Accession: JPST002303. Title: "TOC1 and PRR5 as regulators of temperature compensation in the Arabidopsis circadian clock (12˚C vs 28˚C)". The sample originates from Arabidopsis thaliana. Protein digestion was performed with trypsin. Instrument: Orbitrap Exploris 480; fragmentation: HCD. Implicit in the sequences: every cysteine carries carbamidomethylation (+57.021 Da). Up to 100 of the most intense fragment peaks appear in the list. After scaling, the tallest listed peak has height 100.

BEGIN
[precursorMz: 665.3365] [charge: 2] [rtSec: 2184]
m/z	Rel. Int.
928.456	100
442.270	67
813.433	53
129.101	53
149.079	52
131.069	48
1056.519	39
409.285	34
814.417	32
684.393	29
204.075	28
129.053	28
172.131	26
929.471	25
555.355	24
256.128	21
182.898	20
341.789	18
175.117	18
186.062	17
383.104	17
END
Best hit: SSVQDEELPVAR (confident)
Mass error: +0.9 ppm; Intensity explained: 47%; Bonds covered: 7 of 11; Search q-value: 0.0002; Protein: Protein ENHANCED DISEASE RESISTANCE 4 (EDR4, Q9FHK4); Position in protein: 578-589; Measured neutral mass: 1328.658 Da; Stretches of unproven order: S1-V3, P9-A11
Explained peaks: 175.117 -> y1 | 256.128 -> b3-H2O | 442.270 -> y4 | 555.355 -> y5 | 684.393 -> y6 | 813.433 -> y7 | 928.456 -> y8 | 1056.519 -> y9